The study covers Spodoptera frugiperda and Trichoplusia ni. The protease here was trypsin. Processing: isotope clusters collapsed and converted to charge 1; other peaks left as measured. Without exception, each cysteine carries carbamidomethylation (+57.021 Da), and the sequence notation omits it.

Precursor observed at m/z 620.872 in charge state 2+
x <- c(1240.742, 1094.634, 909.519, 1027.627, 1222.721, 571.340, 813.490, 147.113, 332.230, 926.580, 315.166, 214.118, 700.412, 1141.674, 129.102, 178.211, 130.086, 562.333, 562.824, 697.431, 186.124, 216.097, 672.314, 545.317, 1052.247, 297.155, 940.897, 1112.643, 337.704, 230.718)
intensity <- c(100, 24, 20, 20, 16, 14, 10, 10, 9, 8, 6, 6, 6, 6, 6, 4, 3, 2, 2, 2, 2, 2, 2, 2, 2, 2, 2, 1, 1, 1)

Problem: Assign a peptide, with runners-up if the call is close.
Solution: VNTLIRPDGKK
Match confidence: 99%

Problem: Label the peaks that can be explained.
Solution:
147.113	y1
332.230	y3
700.412	y6
813.490	y7
926.580	y8
1027.627	y9
1141.674	y10
571.340	y10 2+
214.118	b2
315.166	b3
697.431	b6
909.519	b8
1094.634	b10
129.102	y1-H2O
130.086	y1-NH3
562.333	y10-H2O 2+
562.824	y10-NH3 2+
297.155	b3-H2O
186.124	a2
1240.742	precursor
216.097	internal NT